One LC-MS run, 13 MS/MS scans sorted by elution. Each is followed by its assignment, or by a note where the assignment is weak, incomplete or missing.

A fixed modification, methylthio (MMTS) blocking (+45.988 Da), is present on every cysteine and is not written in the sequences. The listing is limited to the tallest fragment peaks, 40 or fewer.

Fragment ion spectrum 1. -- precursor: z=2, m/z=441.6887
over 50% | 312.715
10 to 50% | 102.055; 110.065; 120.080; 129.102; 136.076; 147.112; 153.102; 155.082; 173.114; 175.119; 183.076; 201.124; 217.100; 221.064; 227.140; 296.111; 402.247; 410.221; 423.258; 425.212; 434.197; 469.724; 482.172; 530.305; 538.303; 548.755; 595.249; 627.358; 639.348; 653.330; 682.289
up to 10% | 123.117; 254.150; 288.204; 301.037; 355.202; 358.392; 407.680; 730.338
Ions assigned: 147.112 (y1 +K) | 296.111 (y2 +C) | 482.172 (y4 +AD) | 595.249 (y5 +L) | 682.289 (y6 +S) | 129.102 (y1-H2O) | 183.076 (b2-H2O) | 102.055 (a1)
Candidates, best first:
1. EASLADCK (prob. 99%)
Chemical formula: C34H59N9O14S2
Cleavages seen: 5 of 7
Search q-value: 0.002
Measured neutral mass: 881.363 Da

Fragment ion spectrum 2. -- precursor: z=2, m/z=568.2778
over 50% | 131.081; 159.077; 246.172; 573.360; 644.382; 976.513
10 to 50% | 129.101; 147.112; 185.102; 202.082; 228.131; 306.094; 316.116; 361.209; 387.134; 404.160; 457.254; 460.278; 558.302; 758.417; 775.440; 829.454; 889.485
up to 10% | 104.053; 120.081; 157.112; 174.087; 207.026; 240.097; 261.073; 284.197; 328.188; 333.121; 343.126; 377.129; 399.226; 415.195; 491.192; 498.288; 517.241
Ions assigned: 457.254 (y5) | 558.302 (y6 +T) | 758.417 (y8 +LS) | 829.454 (y9 +A) | 207.026 (b2 +CG) | 306.094 (b3 +V) | 377.129 (b4 +A)
Candidates, best first:
1. CGVALSTPGGAR isolated at M+1 (prob. 75%)
Measured neutral mass: 1134.541 Da (M+1 peak)

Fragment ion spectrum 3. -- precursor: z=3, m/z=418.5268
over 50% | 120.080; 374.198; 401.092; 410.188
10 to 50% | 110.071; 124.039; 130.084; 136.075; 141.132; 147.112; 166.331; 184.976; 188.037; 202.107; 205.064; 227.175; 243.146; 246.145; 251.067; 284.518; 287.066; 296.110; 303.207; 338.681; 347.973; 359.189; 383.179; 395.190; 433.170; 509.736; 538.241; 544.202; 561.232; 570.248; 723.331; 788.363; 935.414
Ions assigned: 147.112 (y1 +K) | 296.110 (y2 +C) | 433.170 (y3 +H) | 561.232 (y4 +Q) | 788.363 (y6 +NI) | 935.414 (y7 +F) | 570.248 (y9^2 +GM[+15.9949]) | 130.084 (y1-NH3) | 544.202 (y4-NH3) | 110.071 (imm(H)) | 120.080 (imm(F))
Candidates, best first:
1. LGM[+15.9949]FNIQHCK isolated at M+1 (prob. 99%)
Chemical formula: C53H85N15O14S3
Cleavages seen: 7 of 9
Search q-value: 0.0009
Measured neutral mass: 1252.559 Da (M+1 peak)

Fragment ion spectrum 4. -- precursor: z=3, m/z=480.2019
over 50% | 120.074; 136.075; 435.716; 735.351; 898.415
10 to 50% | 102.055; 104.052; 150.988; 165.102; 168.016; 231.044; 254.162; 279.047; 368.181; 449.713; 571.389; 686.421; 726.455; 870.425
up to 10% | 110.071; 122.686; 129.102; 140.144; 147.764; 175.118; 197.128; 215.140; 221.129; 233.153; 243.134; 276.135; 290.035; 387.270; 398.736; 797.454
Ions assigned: 168.016 (y1 +C) | 254.162 (b2 +RP) | 735.351 (b7) | 368.181 (b7^2) | 898.415 (b8 +Y) | 449.713 (b8^2) | 279.047 (y2-H2O) | 870.425 (a8) | 215.140 (internal LE-CO) | 243.134 (internal LE) | 102.055 (imm(E)) | 104.052 (imm(M)) | 110.071 (imm(H)) | 136.075 (imm(Y))
Candidates, best first:
1. RPHETGGYMLEC (prob. 75%)
Measured neutral mass: 1437.584 Da

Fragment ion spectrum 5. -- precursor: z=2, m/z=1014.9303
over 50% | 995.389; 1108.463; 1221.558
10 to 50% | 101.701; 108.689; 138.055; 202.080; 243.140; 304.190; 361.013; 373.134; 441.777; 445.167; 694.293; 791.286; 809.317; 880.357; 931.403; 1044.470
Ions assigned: 694.293 (y6) | 809.317 (y7 +D) | 880.357 (y8 +A) | 995.389 (y9 +D) | 1108.463 (y10 +L) | 1221.558 (y11 +I) | 202.080 (b2 +SN) | 445.167 (b4 +NE) | 1044.470 (y10-CH4SO) | 791.286 (b7-NH3) | 373.134 (internal NEE)
Candidates, best first:
1. SNNEESFILDADSNM[+15.9949]GNR (prob. 90%)
Chemical formula: C80H125N25O35S
Cleavages seen: 8 of 17
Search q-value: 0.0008
Measured neutral mass: 2027.846 Da

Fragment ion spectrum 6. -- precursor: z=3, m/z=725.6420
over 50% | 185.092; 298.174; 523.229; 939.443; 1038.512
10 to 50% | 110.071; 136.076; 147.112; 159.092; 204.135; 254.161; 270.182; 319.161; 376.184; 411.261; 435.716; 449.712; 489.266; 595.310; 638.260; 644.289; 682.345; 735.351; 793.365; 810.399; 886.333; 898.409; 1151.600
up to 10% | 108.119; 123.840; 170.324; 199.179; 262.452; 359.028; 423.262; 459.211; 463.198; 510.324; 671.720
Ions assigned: 147.112 (y1 +K) | 204.135 (y2 +G) | 319.161 (y3 +N[+0.9840]) | 376.184 (y4 +G) | 489.266 (y5 +L) | 638.260 (y6 +C) | 886.333 (y8 +CV) | 254.161 (b2 +RP) | 735.351 (b7) | 898.409 (b8 +Y) | 449.712 (b8^2) | 523.229 (b9^2 +M[+15.9949]) | 644.289 (b11^2 +LE) | 110.071 (imm(H)) | 136.076 (imm(Y))
Candidates, best first:
1. RPHETGGYM[+15.9949]LECVCLGN[+0.9840]GK isolated at M+2 (prob. 80%)
Measured neutral mass: 2173.904 Da (M+2 peak)

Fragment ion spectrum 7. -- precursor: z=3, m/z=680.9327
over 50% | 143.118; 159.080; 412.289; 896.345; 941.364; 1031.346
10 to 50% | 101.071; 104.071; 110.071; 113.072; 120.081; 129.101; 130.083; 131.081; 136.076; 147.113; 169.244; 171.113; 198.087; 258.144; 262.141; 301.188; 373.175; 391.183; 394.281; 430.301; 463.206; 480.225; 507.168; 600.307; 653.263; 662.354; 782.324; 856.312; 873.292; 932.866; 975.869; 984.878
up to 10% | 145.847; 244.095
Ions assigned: 147.113 (y1 +K) | 262.141 (y2 +D) | 391.183 (y3 +E) | 653.263 (y5 +CL) | 896.345 (y7 +NE) | 856.312 (y14^2) | 941.364 (y16^2 +GL) | 984.878 (y17^2 +S) | 1031.346 (b10) | 129.101 (y1-H2O) | 373.175 (y3-H2O) | 975.869 (y17-H2O^2) | 198.087 (b3-H2O) | 507.168 (b10-H2O^2) | 131.081 (a2) | 143.118 (internal GL-CO) | 171.113 (internal GL) | 244.095 (internal NE) | 258.144 (internal SGL) | 110.071 (imm(H))
Candidates, best first:
1. ASGLGDHCEDINECLEDK isolated at M+1 (prob. 99%)
Chemical formula: C79H126N22O33S4
Cleavages seen: 9 of 17
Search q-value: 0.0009
Measured neutral mass: 2039.776 Da (M+1 peak)

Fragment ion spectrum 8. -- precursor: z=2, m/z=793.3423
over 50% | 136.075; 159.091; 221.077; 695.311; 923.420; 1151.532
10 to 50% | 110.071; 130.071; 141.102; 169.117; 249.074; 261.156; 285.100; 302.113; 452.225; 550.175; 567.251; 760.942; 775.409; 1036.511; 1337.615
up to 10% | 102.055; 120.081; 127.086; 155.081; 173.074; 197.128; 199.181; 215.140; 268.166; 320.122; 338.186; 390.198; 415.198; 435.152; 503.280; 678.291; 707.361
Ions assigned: 338.186 (y2 +YR) | 452.225 (y3 +N) | 567.251 (y4 +N[+0.9840]) | 695.311 (y5 +Q) | 923.420 (y7 +EV) | 1036.511 (y8 +I) | 1151.532 (y9 +D) | 1337.615 (y10 +W) | 249.074 (b2 +CV) | 435.152 (b3 +W) | 550.175 (b4 +D) | 678.291 (y5-NH3) | 221.077 (a2) | 302.113 (internal WD) | 415.198 (internal WDI) | 102.055 (imm(E)) | 136.075 (imm(Y)) | 159.091 (imm(W))
Candidates, best first:
1. CVWDIEVQN[+0.9840]NYR (prob. 95%)
Chemical formula: C68H100N18O22S2
Cleavages seen: 8 of 11
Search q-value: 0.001
Measured neutral mass: 1584.670 Da

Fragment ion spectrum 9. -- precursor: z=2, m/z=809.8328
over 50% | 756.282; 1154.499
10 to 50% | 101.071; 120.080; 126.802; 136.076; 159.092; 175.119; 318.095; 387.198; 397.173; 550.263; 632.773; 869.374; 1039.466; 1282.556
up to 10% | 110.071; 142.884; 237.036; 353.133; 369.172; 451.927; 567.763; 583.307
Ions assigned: 175.119 (y1 +R) | 387.198 (y3 +PD) | 550.263 (y4 +Y) | 756.282 (y6 +GC) | 869.374 (y7 +L) | 1039.466 (y9 +GL) | 1154.499 (y10 +N[+0.9840]) | 1282.556 (y11 +Q) | 237.036 (b2 +CS) | 632.773 (y11-H2O^2) | 318.095 (b3-H2O) | 101.071 (imm(Q)) | 136.076 (imm(Y))
Candidates, best first:
1. CSVQN[+0.9840]GLLGCYPDR isolated at M+1 (prob. 90%)
Chemical formula: C65H104N18O22S4
Cleavages seen: 9 of 13
Measured neutral mass: 1617.651 Da (M+1 peak)

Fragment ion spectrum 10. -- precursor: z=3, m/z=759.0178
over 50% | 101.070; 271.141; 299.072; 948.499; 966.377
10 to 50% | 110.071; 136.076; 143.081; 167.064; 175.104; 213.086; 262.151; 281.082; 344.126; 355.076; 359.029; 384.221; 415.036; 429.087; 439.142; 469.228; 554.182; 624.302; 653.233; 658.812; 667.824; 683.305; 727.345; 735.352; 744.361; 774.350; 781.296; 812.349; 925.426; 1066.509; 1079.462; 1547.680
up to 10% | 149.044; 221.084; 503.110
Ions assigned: 439.142 (y3 +CDR) | 653.233 (y5 +VD) | 781.296 (y6 +Q) | 966.377 (y8 +GQ) | 1079.462 (y9 +L) | 1547.680 (y13) | 774.350 (y13^2) | 143.081 (b2 +AA) | 271.141 (b3 +Q) | 384.221 (b4 +L) | 727.345 (b7 +PDM) | 1066.509 (b10 +PLE) | 344.126 (internal PDM) | 469.228 (internal PLEE) | 683.305 (internal PDMPLE) | 101.070 (imm(Q))
Candidates, best first:
1. AAQLPDMPLEELGQQVDCDR isolated at M+1 (prob. 90%)
Chemical formula: C93H152N26O34S3
Cleavages seen: 10 of 19
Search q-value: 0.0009
Measured neutral mass: 2274.032 Da (M+1 peak)

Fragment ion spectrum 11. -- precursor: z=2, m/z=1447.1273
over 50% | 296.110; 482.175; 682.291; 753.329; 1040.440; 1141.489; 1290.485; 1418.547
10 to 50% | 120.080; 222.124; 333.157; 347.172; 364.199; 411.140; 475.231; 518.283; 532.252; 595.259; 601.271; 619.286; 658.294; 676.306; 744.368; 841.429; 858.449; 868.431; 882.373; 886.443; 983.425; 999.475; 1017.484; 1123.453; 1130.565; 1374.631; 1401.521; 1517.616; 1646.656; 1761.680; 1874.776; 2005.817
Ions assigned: 296.110 (y2 +CK) | 411.140 (y3 +D) | 482.175 (y4 +A) | 595.259 (y5 +L) | 682.291 (y6 +S) | 753.329 (y7 +A) | 882.373 (y8 +E) | 983.425 (y9 +T) | 1040.440 (y10 +G) | 1141.489 (y11 +T) | 1290.485 (y12 +C) | 1418.547 (y13 +Q) | 1517.616 (y14 +V) | 1646.656 (y15 +E) | 1761.680 (y16 +D) | 1874.776 (y17 +L) | 2005.817 (y18 +M) | 347.172 (b4) | 475.231 (b5 +Q) | 532.252 (b6 +G) | 619.286 (b7 +S) | 676.306 (b8 +G) | 886.443 (b10 +PI) | 1017.484 (b11 +M) | 1130.565 (b12 +L) | 1374.631 (b14 +DE) | 1401.521 (y13-NH3) | 601.271 (b7-H2O) | 658.294 (b8-H2O) | 868.431 (b10-H2O) | 999.475 (b11-H2O) | 858.449 (a10) | 333.157 (internal FGQ) | 120.080 (imm(F))
Candidates, best first:
1. AAFGQGSGPIMLDEVQCTGTEASLADCK isolated at M+2 (prob. 99%)
Chemical formula: C118H191N31O43S5
Cleavages seen: 22 of 27
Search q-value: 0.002
Measured neutral mass: 2892.240 Da (M+2 peak)

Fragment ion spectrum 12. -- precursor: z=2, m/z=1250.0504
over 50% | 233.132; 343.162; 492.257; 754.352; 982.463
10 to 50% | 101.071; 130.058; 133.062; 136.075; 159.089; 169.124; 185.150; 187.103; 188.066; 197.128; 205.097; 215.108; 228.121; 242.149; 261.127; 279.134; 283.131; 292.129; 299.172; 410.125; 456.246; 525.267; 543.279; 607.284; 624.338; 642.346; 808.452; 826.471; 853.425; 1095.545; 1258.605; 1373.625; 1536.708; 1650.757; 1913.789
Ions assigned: 492.257 (y4) | 607.284 (y5 +D) | 754.352 (y6 +F) | 853.425 (y7 +V) | 982.463 (y8 +E) | 1095.545 (y9 +I) | 1258.605 (y10 +Y) | 1373.625 (y11 +D) | 1536.708 (y12 +Y) | 1650.757 (y13 +N) | 1913.789 (y16 +GGC) | 343.162 (b3 +DVQ) | 456.246 (b4 +L) | 242.149 (internal QL) | 101.071 (imm(Q)) | 136.075 (imm(Y))
Candidates, best first:
1. DVQLEGGCNYDYIEVFDGPYR isolated at M+1 (prob. 90%)
Chemical formula: C110H156N26O37S2
Cleavages seen: 13 of 20
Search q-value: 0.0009
Measured neutral mass: 2498.086 Da (M+1 peak)

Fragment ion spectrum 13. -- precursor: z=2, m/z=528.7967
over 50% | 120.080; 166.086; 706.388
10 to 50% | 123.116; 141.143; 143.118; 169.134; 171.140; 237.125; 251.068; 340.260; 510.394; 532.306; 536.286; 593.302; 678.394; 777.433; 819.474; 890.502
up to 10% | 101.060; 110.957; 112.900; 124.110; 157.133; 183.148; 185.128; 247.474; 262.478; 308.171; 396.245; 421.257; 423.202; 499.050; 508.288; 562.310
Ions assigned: 185.128 (b2 +LA) | 421.257 (b4 +HV) | 508.288 (b5 +S) | 678.394 (b7 +VA) | 157.133 (a2)
Candidates, best first:
1. LAHVSVATMK (prob. 50%)
Measured neutral mass: 1055.579 Da

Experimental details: Organism: Homo sapiens. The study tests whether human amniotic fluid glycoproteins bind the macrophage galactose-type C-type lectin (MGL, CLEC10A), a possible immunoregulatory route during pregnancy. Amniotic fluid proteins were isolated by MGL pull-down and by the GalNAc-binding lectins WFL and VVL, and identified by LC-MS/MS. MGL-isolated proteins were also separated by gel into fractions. Sample conditions: material: amniotic fluid. The protease here was trypsin. Acquisition was done on Orbitrap Exploris 480.